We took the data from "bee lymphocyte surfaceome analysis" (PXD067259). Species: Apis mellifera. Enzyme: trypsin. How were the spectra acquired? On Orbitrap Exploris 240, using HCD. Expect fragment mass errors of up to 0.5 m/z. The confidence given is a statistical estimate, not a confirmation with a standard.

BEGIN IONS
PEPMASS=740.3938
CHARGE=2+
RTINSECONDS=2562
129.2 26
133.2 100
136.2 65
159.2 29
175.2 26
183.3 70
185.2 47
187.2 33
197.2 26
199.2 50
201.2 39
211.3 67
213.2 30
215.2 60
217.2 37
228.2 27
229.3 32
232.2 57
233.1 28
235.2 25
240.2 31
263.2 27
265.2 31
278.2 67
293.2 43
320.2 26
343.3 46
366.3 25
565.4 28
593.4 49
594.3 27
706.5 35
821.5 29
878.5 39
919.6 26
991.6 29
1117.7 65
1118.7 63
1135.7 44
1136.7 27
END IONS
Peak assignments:
133.2  y1 +N
232.2  y2 +V
228.2  b2 +IN
343.3  b3 +D
593.4  b5 +IH
706.5  b6 +L
821.5  b7 +D
878.5  b8 +G
991.6  b9 +L
1135.7  b11 +GS
211.3  b2-NH3
1117.7  b11-H2O
565.4  a5
1136.7  b11 M+1
Proposed sequence: INDIHLDGLGSLVN
Certainty: 99%
Runners-up: none close
PTMs: none
Theoretical neutral mass: 1478.7729 Da
Precursor error: +0.1 ppm
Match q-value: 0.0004
Source protein: Leucine-rich repeat-containing protein 26 (100576745, A0A7M7GJG6)
Observed mass: 1478.773 Da
Order not shown by the fragments: I1-N2, I4-H5, G10-S11